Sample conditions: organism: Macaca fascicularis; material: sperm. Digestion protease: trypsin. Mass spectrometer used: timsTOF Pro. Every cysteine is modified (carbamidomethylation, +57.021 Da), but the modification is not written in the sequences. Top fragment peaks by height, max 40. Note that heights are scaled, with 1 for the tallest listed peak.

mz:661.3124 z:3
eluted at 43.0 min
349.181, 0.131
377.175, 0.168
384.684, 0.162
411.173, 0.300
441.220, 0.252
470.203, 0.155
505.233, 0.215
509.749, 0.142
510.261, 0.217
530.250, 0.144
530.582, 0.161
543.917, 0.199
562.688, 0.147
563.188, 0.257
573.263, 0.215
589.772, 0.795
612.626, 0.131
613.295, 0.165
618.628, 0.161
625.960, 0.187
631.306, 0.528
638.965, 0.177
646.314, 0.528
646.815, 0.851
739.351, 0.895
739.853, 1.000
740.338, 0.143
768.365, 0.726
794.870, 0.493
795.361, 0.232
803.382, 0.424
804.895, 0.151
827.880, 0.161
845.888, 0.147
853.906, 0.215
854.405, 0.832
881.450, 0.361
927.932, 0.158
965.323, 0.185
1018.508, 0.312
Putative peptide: AGFTQWLCHLHNEVNR - firm, 99%
Modifications: only the fixed ones; Molecular formula: C87H128N28O24S; Calculated mass: 1980.9377 Da; Mass error: -11.3 ppm; Bonds covered: 10 of 15; Observed mass: 1980.915 Da; Order not fixed by the main ion series: A1-G2, N12-R16
Annotated peaks: {"349.181": "a4", "377.175": "b4", "384.684": "y6^2", "411.173": "internal-LCH", "441.220": "y7^2", "505.233": "b5", "509.749": "y8^2", "589.772": "y9^2", "613.295": "y5-H2O", "618.628": "y14^3", "631.306": "y5", "646.314": "y10^2", "739.351": "y11^2", "739.853": "y11^2 isotope", "768.365": "y6", "794.870": "y12-NH3^2", "803.382": "y12^2", "853.906": "y13^2", "881.450": "y7", "1018.508": "y8"}